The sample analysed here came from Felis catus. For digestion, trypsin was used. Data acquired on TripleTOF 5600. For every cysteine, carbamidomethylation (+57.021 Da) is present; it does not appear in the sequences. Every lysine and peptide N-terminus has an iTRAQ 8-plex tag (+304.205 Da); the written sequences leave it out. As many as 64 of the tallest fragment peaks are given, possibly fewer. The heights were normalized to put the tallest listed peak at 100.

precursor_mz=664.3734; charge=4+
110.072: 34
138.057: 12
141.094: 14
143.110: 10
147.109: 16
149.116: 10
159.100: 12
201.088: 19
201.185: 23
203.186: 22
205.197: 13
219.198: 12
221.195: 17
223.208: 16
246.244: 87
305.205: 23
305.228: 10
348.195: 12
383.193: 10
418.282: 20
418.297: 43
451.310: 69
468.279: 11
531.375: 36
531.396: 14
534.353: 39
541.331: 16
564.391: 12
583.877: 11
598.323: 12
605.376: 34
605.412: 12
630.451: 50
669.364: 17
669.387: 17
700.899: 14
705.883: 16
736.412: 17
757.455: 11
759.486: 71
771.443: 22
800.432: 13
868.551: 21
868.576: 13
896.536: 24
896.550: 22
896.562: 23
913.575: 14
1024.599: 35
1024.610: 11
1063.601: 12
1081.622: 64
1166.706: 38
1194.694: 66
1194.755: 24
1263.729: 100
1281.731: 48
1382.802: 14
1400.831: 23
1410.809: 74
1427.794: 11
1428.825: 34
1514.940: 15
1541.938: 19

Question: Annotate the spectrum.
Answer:
- H immonium, 110.07
- int(AE), 201.09
- b1, 418.30
- y1, 451.31
- b2, 531.38
- y2-CH4SO, 534.35
- b3, 630.45
- y3, 669.39
- b4, 759.49
- b11 2+, 771.44
- y4, 800.43
- a5, 868.55
- b5, 896.55
- b6, 1024.61
- b7-H2O, 1063.60
- b7, 1081.62
- a8, 1166.71
- b8, 1194.69
- b9-H2O, 1263.73
- b9, 1281.73
- b10-H2O, 1410.81
- b10, 1428.83

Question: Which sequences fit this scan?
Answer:
1. LLVEHQGISFLLAEMAM[Oxidation]K (prob. 95%)

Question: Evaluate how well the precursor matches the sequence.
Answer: The deviation from the calculated m/z of 664.3772 is -5.7 ppm.

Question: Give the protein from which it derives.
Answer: Medium-chain specific acyl-CoA dehydrogenase, mitochondrial (ALDH1A3, A0ABI7Y1A1), residues 372 to 389.